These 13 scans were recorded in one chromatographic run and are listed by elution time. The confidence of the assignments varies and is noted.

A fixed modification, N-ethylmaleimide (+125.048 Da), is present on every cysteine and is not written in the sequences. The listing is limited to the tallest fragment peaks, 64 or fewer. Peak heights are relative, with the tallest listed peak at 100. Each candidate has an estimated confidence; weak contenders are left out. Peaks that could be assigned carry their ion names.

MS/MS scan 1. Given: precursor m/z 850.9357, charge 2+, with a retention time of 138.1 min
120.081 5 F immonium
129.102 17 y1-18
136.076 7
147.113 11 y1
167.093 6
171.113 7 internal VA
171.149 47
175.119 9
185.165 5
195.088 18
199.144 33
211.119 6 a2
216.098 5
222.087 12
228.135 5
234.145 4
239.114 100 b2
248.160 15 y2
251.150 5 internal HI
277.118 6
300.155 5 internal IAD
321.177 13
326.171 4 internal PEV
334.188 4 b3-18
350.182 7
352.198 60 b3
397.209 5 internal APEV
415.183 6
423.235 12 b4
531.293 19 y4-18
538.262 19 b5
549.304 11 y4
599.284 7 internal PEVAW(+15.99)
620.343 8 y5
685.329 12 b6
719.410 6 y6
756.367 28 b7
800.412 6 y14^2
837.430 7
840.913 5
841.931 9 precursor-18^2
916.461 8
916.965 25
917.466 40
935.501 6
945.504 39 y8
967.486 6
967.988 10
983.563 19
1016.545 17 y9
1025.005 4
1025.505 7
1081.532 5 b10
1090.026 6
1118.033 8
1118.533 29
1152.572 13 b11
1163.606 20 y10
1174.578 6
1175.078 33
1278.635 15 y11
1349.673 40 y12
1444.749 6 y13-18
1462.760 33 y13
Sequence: THIADFAPEVAW(+15.99)VTK
Match confidence: more likely than not

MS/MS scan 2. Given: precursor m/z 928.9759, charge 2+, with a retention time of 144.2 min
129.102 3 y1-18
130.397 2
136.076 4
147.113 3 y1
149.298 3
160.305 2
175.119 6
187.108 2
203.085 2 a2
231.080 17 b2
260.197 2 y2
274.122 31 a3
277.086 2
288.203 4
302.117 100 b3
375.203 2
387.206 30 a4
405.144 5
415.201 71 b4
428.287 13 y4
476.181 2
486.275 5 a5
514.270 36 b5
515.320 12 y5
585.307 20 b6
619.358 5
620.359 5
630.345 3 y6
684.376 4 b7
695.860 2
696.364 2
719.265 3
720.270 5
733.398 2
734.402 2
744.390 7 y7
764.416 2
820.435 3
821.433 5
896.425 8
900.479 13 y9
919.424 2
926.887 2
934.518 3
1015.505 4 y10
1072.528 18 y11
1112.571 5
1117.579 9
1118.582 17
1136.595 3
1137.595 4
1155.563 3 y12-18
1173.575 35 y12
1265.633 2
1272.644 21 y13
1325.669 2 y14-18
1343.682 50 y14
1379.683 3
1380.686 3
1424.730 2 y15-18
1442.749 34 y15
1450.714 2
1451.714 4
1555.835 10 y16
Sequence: (+26.02)-M(+15.99)GAIVAVTGDGVNDSPALK
Match confidence: highly likely
Bonds covered: 15 of 18

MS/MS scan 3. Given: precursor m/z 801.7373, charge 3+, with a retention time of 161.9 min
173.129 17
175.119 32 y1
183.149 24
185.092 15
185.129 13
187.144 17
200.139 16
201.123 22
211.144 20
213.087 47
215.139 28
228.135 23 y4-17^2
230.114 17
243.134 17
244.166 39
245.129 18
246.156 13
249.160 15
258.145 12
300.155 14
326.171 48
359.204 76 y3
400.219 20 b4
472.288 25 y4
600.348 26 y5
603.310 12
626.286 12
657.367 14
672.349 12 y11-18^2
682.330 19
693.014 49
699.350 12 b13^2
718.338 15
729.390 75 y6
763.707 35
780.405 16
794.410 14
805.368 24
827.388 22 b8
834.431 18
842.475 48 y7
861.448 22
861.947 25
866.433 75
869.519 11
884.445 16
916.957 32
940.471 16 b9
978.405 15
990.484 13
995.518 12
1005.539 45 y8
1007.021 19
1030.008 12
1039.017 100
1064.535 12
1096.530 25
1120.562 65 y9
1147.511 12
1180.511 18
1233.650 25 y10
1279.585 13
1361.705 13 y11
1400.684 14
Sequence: AEKAPNSELTQLDYIEQLPSR as its M+1 isotope
Match confidence: more likely than not
Other possibilities: AEKAPNSELTQ(+0.98)LDYIEQLPSR [less likely]
Taxon: Drosophila melanogaster

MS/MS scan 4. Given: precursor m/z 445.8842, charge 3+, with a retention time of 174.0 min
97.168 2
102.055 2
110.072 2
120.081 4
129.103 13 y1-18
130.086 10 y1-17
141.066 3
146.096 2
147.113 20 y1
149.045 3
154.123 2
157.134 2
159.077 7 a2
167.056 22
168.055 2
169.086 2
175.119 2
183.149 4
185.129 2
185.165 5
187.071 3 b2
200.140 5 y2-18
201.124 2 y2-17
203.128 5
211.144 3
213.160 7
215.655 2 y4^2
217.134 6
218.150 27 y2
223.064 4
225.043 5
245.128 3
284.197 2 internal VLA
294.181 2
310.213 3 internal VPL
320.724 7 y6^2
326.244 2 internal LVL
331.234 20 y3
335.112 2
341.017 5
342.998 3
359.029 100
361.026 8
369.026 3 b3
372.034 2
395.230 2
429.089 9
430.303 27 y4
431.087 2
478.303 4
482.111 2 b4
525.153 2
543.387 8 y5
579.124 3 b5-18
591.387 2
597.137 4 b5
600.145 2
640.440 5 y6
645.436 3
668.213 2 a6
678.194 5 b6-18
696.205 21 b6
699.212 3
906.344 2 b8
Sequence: DAEIDVPLVLAK and an iron(III) ion in place of three protons (+52.911 Da), position not fixed by the fragments
Match confidence: highly likely
Taxon: Drosophila melanogaster

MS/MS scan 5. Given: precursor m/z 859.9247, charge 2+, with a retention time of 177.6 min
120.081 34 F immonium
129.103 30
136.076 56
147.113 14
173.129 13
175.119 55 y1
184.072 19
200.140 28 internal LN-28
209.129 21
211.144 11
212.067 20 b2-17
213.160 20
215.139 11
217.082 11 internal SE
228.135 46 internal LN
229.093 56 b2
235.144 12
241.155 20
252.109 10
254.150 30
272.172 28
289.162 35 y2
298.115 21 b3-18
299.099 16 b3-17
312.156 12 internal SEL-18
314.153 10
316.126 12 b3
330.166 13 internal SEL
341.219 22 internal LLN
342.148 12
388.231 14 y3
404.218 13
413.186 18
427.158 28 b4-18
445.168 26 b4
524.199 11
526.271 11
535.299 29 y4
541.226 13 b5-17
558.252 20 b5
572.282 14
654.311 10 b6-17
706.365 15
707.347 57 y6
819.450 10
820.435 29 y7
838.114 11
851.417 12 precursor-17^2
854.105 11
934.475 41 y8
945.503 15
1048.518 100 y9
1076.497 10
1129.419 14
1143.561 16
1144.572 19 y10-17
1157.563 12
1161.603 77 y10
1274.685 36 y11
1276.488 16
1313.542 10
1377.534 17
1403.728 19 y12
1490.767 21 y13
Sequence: NNSELLNNLGN(+0.98)FVNR
Match confidence: highly likely
Other possibilities: NNSELLNN(+0.98)LGNFVNR [less likely]
Bonds covered: 12 of 14; Taxon: Drosophila melanogaster

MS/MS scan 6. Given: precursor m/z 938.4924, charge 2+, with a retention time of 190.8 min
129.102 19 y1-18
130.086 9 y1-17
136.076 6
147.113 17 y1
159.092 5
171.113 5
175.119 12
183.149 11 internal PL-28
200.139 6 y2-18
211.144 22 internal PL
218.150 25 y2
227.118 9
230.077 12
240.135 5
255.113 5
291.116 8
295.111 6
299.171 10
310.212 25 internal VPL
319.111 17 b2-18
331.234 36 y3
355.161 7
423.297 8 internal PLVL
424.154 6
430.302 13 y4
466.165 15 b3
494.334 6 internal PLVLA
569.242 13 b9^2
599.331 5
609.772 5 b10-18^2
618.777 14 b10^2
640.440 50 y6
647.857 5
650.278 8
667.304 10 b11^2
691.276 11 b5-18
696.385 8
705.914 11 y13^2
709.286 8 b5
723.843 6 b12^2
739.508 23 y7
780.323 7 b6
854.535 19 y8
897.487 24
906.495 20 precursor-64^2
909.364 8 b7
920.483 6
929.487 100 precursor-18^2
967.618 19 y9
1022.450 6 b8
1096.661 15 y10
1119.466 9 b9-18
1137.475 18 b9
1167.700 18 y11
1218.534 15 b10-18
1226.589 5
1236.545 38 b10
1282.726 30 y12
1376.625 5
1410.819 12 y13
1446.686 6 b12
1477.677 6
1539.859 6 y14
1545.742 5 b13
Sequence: (+42.01)-M(+15.99)FEKDAEIDVPLVLAK
Match confidence: about even

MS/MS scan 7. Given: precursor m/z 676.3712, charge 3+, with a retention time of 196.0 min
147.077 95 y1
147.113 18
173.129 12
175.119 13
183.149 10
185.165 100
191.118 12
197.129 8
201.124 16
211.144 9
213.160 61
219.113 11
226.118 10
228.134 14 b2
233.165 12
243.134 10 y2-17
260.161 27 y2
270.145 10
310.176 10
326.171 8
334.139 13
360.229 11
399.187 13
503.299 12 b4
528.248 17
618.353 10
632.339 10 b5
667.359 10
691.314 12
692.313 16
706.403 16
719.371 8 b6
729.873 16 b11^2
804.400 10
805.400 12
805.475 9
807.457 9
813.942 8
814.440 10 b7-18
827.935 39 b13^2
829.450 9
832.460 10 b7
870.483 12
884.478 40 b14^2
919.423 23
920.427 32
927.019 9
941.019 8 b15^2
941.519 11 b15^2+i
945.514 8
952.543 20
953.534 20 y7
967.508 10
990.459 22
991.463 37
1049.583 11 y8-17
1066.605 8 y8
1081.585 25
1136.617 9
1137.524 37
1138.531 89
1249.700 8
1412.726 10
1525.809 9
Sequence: LNKFESLELCRPVLLQ
Match confidence: almost certain
Bonds covered: 11 of 15; Taxon: Drosophila melanogaster; Peptide ends: one end was not made by the enzyme

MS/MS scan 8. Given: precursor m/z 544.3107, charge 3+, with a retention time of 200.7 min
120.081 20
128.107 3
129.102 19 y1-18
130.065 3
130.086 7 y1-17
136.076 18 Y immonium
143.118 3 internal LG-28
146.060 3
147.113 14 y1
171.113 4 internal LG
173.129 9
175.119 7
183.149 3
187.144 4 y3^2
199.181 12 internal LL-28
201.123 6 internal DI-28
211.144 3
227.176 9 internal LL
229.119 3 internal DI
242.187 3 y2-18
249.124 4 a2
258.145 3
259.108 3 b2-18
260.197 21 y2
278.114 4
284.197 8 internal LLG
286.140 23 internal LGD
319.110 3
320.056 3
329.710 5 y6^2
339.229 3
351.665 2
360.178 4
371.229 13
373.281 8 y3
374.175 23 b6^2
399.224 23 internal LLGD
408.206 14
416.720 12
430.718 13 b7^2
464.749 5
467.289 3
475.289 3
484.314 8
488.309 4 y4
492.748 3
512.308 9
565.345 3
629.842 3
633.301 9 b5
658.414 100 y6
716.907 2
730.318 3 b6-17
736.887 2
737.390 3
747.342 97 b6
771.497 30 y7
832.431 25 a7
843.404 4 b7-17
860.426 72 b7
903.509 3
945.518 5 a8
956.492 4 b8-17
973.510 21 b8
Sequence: (+42.01)-AYREANLLLGDIIK
Match confidence: more likely than not

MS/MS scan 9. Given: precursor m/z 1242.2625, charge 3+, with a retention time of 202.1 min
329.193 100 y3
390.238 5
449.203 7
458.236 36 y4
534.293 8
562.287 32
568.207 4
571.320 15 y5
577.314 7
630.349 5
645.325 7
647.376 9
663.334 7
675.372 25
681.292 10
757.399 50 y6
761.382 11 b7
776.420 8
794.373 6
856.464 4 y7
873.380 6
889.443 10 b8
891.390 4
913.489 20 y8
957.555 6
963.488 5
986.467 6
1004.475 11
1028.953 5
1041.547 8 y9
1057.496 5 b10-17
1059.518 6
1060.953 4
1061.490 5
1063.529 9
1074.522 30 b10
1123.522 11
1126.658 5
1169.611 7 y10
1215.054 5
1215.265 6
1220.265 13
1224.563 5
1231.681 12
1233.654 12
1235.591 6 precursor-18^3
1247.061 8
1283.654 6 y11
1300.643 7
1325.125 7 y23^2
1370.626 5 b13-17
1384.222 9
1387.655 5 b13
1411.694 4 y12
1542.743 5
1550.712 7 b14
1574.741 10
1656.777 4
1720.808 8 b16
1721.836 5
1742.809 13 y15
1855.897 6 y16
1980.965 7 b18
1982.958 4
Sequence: DKFAEAVQGQPSEYGLFISDEQNQQGVWLEPGR as its M+2 isotope
Match confidence: almost certain
Bonds covered: 18 of 32; Taxon: Drosophila melanogaster

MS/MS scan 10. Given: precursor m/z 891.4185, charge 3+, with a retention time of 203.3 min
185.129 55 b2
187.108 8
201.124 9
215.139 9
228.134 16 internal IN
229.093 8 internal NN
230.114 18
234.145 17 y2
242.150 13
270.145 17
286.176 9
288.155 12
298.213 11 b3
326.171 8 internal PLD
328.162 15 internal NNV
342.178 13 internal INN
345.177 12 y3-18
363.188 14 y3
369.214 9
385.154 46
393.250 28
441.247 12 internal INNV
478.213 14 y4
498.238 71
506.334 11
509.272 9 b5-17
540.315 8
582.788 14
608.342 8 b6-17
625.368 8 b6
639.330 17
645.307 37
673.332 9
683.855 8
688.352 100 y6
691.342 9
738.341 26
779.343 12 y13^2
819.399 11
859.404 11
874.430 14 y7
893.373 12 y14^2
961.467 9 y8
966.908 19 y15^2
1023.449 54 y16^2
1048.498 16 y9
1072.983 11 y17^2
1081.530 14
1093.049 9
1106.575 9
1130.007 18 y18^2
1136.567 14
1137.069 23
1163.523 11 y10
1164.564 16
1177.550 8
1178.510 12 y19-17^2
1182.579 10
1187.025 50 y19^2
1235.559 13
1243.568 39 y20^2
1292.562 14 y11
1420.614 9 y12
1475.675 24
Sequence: AIINNVLFCHQEDSSWPLDESK as its M+2 isotope
Match confidence: highly likely
Bonds covered: 18 of 21

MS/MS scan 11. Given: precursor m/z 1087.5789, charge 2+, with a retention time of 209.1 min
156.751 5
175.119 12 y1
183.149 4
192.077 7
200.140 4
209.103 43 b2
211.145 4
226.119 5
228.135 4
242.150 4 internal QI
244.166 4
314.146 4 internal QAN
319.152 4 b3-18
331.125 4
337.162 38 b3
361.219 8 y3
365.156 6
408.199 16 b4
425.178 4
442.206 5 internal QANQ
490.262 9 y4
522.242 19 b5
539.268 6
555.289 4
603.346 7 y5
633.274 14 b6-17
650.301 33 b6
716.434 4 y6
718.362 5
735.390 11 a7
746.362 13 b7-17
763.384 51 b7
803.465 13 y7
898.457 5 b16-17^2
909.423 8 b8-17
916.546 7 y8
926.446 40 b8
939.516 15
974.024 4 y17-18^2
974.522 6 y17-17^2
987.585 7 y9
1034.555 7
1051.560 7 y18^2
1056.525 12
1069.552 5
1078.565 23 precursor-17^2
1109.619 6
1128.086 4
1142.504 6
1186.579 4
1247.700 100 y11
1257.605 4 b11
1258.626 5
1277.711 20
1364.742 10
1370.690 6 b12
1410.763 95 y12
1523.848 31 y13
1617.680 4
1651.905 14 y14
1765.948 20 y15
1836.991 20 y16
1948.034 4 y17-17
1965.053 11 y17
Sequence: AHQANQIYPYAISLIESVR as its M+1 isotope
Match confidence: almost certain
Bonds covered: 16 of 18; Taxon: Drosophila melanogaster

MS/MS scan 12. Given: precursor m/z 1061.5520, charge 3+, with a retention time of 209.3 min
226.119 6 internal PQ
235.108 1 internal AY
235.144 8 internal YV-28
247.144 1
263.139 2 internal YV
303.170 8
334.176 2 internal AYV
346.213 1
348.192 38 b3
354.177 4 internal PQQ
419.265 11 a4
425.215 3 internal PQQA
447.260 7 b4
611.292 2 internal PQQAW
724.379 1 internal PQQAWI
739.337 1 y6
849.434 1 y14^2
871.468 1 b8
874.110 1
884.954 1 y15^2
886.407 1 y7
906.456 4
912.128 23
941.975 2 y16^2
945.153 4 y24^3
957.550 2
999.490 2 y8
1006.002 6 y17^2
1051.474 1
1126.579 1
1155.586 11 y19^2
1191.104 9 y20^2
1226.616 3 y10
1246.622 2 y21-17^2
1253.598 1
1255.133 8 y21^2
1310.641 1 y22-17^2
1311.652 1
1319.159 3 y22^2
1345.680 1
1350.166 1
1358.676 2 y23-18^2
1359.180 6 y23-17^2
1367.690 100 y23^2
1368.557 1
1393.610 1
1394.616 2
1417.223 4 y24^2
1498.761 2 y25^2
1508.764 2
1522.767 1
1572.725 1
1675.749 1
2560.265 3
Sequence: LAYVPQQAWIQNATVRDNILFGQTYDR as its M+2 isotope
Match confidence: almost certain
Bonds covered: 15 of 26; Taxon: Drosophila melanogaster

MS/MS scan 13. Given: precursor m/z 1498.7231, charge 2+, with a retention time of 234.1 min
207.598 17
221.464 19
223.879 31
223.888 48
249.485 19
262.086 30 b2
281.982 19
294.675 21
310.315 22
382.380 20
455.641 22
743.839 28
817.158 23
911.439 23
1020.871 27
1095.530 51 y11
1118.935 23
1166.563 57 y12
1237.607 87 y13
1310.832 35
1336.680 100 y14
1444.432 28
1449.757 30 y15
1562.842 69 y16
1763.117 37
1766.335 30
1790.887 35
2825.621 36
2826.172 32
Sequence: NM(+15.99)ITGTSQADCAVLIVAAGTGEFEAGISK as its M+1 isotope
Match confidence: highly likely
Bonds covered: 7 of 28

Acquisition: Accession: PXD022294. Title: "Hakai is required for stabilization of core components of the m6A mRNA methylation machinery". Origin (species): Drosophila melanogaster. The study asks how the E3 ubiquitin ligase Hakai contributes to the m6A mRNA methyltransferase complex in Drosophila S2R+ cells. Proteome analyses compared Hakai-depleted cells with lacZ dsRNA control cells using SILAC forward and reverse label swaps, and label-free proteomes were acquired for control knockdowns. S2R+ cells depleted by dsRNA over 6 days, MG132 for 6 h before RIPA lysis; SILAC heavy/light lysates mixed 1:1, in-gel trypsin digestion, C18 StageTips; LC-MS/MS on Q Exactive Plus, MaxQuant quantification. Experimental condition: strain: S2R+; material: cells; genotype: control knockdown (lacZ dsRNA). The proteins had been digested by trypsin. Tandem mass spectra were obtained on Q Exactive Plus by means of HCD fragmentation.